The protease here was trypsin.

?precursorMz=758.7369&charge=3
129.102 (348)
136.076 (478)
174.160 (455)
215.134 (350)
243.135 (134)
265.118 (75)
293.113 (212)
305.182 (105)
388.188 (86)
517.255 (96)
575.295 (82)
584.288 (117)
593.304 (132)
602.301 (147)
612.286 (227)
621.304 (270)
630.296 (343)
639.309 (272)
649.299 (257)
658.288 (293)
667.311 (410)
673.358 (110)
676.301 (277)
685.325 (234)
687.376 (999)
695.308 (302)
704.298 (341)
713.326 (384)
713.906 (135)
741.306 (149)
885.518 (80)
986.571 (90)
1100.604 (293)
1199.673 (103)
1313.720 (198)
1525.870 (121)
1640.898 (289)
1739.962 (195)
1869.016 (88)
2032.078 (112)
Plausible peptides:
1) ELYEVDVLNVNTLVRPN(deam)GTK - 95%
Elemental formula: C100H164N26O34
Calculated mass: 2273.1903 Da
Mass error: -0.6 ppm
Explained intensity: 33%
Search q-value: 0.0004
Precursor neutral mass: 2273.189 Da
Residues the ladder does not order: E1-L2, L13-V14, P16-N17, G18-K20
Annotation:
129.102 → y1-H2O
136.076 → imm Y
243.135 → b2
305.182 → y3
388.188 → b3-H2O
517.255 → y5
673.358 → y6
713.906 → y13(2+)
885.518 → y8
986.571 → y9
1100.604 → y10
1199.673 → y11
1313.720 → y12
1525.870 → y14
1640.898 → y15
1739.962 → y16
1869.016 → y17
2032.078 → y18